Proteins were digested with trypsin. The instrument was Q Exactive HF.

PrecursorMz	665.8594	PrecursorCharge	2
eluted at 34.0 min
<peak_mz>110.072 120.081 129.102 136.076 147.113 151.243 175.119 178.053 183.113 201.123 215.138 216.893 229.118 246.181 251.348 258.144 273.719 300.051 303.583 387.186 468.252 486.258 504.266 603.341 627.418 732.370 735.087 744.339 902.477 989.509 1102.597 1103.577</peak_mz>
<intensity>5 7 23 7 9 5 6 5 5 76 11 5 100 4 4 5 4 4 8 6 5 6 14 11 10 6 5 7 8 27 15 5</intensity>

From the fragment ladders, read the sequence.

The precursor sits at m/z 665.8594 with charge 2+, so the neutral mass is 1329.704 Da.

y ions in order from the C-terminus, measured from water plus a proton (19.018):
y1 147.113: +128.095 = K
y2 246.181: +99.068 = V
y4 504.266: +258.085 = tentatively E + E
y5 603.341: +99.075 = V
y6 732.370: +129.029 = E
y8 902.477: +170.107 = possibly A + V, or G + L/I
y9 989.509: +87.032 = S
y10 1102.597: +113.088 = L/I
How far from the last y ion to MH+? 228.11 = possibly D + L/I, or E + V

b series read N-terminus first; origin at a proton (1.007):
b2 229.118: +228.111 = possibly D + L/I, or E + V, or M + P
b? 486.258: +257.140 = possibly E + K, or R + T

Across the two ladders, b 486.258 to the complement of y 902.477: 57.02 = G
Across the two ladders, b 486.258 to the complement of y 732.370: 113.09 = L/I

Sequence with mass gaps: [228.111]LSGLEV[258.085]VK. Any L could be I.

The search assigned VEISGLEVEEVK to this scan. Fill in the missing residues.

The gap of 228.111 is VE, calculated 228.111.
The gap of 258.085 is EE, calculated 258.085.
The peptide's calculated mass is 1329.703 Da.

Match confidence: very strong, 99%
Peak annotations: y1 = 147.113 | y2 = 246.181 | y4 = 504.266 | y5 = 603.341 | y6 = 732.370 | y8 = 902.477 | y9 = 989.509 | y10 = 1102.597 | b2 = 229.118 | b5 = 486.258 | y1-H2O = 129.102 | b5-H2O = 468.252 | a2 = 201.123 | int ISG = 258.144 | int EISG = 387.186